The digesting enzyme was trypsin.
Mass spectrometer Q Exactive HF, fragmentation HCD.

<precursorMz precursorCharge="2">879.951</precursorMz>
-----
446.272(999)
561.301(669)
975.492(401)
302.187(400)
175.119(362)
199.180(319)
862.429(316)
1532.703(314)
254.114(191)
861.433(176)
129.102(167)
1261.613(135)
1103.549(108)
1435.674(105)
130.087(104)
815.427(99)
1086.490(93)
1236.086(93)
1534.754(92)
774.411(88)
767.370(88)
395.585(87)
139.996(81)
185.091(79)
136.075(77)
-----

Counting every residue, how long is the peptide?
Residue count: 17.

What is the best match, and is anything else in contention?
LIPSSSAQNSNVN(deam)GTLR, 99%

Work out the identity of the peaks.
446.272 y4; 561.301 y5; 975.492 y9; 175.119 y1; 199.180 a2; 861.433 y8; 1261.613 y12; 1103.549 y10; 1435.674 y14; 774.411 y7; 185.091 int PS

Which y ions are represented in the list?
y1, y4, y5, y7, y8, y9, y10, y12 and y14.

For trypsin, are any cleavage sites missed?
Zero.